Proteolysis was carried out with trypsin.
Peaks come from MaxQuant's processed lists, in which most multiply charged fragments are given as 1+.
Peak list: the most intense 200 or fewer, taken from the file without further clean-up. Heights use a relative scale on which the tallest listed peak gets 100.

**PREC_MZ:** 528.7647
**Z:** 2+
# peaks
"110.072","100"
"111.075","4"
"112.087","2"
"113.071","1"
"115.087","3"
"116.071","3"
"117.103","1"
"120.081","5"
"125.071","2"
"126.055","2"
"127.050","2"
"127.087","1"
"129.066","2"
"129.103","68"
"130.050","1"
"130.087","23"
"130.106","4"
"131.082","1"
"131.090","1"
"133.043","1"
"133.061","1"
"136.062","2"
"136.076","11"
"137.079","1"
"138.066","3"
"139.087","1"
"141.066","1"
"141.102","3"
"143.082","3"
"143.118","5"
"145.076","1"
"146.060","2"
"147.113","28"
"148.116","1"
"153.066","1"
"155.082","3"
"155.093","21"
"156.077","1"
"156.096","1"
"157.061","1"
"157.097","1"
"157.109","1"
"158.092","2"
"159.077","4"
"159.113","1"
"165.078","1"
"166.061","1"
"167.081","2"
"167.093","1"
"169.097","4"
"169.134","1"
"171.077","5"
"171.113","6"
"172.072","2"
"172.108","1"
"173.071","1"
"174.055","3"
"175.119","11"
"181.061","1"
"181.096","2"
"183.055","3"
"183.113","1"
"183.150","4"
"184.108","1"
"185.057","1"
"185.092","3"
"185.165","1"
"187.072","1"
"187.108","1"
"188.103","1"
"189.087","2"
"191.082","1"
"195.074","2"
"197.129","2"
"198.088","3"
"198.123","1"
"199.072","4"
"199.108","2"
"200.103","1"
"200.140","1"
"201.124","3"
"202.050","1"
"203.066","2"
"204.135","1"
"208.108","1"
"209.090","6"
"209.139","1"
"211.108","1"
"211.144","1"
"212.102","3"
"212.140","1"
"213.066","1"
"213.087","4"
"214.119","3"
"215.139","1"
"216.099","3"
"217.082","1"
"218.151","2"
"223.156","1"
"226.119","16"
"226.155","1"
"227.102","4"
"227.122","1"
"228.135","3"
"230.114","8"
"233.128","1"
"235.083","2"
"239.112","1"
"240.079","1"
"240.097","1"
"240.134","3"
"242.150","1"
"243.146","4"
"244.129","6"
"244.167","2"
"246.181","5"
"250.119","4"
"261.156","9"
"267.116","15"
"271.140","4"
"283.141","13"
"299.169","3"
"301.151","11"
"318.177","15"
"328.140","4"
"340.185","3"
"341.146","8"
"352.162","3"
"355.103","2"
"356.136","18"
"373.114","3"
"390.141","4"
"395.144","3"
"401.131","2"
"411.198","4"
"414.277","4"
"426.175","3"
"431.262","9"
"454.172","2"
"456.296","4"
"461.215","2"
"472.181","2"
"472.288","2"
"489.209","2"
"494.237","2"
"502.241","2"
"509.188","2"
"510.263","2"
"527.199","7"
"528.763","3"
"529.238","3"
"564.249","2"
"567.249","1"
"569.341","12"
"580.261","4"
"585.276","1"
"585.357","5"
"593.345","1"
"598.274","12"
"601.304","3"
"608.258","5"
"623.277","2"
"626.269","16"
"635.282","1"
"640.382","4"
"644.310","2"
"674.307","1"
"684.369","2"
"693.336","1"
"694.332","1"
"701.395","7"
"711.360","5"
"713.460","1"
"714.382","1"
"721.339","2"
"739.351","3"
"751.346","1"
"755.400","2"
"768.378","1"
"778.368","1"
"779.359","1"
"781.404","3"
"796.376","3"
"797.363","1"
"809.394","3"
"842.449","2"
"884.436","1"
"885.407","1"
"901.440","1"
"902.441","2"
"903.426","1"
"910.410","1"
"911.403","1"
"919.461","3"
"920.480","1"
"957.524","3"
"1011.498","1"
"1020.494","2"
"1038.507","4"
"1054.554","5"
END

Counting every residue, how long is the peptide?
Residues: 10.

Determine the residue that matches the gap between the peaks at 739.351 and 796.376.
Peak-to-peak difference 57.025; matches glycine (G), residue mass 57.021.

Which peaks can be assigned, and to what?
147.113: y1 +K, 261.156: y2 +N, 318.177: y3 +G, 431.262: y4 +L, 701.395: y8, 919.461: y9 +W(diox), 356.136: b2 +HW(diox), 626.269: b6, 739.351: b7 +L, 796.376: b8 +G, 910.410: b9 +N, 129.103: y1-H2O, 130.087: y1-NH3, 243.146: y2-H2O, 244.129: y2-NH3, 301.151: y3-NH3, 684.369: y8-NH3, 902.441: y9-NH3, 395.144: b3-H2O, 509.188: b5-H2O, 608.258: b6-H2O, 721.339: b7-H2O, 778.368: b8-H2O, 328.140: a2, 598.274: a6, 711.360: a7, 768.378: a8, 528.763: p 2+, 172.072: internal GGG, 214.119: internal GGV, 271.140: internal GGGV, 390.141: internal W(diox)GGG, 110.072: immonium H, 111.075: immonium H 13C, 130.106: y1-H2O 13C, 131.090: y1-NH3 13C, 148.116: y1 13C

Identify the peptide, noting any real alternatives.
{"HW(diox)GGGVLGNK": "high"}